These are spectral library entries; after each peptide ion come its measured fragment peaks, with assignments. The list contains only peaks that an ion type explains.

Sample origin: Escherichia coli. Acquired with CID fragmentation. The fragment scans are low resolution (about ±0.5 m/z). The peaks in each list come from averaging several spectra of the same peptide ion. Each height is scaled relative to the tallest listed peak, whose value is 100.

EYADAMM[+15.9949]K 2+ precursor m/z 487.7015
mz:147.10 int:7 "y1"
mz:275.00 int:14 "b2-H2O"
mz:294.20 int:23 "y2"
mz:341.70 int:12 "y6^2+"
mz:407.10 int:4 "y3-H2O"
mz:425.30 int:44 "y3"
mz:426.20 int:7 "y3 13C"
mz:478.60 int:100 "prec-H2O^2+"
mz:496.10 int:65 "y4"
mz:497.10 int:22 "y4 13C"
mz:611.20 int:71 "y5"
mz:612.30 int:14 "y5 13C"
mz:682.20 int:25 "y6"
mz:683.30 int:6 "y6 13C"
Confidence: confident

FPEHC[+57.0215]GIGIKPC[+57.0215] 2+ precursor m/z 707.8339
mz:276.10 int:52 "y2"
mz:356.30 int:16 "b3-H2O"
mz:374.30 int:5 "b3"
mz:404.20 int:40 "y3"
mz:405.40 int:8 "y3 13C"
mz:511.20 int:8 "b4"
mz:521.40 int:62 "y9^2+"
mz:574.20 int:23 "y5"
mz:575.30 int:7 "y5 13C"
mz:585.90 int:13 "y10^2+"
mz:634.60 int:35 "y11^2+"
mz:653.30 int:7 "b5-H2O"
mz:671.30 int:11 "b5"
mz:672.20 int:6 "b5 13C"
mz:687.40 int:4 "y6"
mz:699.00 int:29 "prec-H2O^2+"
mz:744.60 int:11 "y7"
mz:745.60 int:5 "y7 13C"
mz:841.30 int:32 "b7"
mz:842.30 int:16 "b7 13C"
mz:898.50 int:7 "b8"
mz:904.50 int:18 "y8"
mz:983.50 int:6 "a9"
mz:1011.30 int:81 "b9"
mz:1012.40 int:40 "b9 13C"
mz:1041.50 int:25 "y9"
mz:1042.50 int:18 "y9 13C"
mz:1121.50 int:5 "b10-H2O"
mz:1139.50 int:100 "b10"
mz:1140.50 int:52 "b10 13C"
mz:1170.40 int:4 "y10"
Confidence: confident

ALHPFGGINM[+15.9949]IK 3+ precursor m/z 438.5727
mz:261.50 int:9 "y4^2+"
mz:317.70 int:9 "y5^2+"
mz:322.20 int:3 "b3"
mz:341.00 int:8 "b7^2+"
mz:346.20 int:8 "y6^2+"
mz:375.00 int:5 "y7^2+"
mz:397.30 int:39 "b8^2+"
mz:496.90 int:7 "y9^2+"
mz:521.30 int:100 "y4"
mz:522.30 int:27 "y4 13C"
mz:528.00 int:10 "b10^2+"
mz:565.60 int:21 "y10^2+"
mz:634.30 int:9 "y5"
mz:635.20 int:4 "y5 13C"
mz:680.20 int:30 "b7"
mz:793.50 int:7 "b8"
Confidence: confident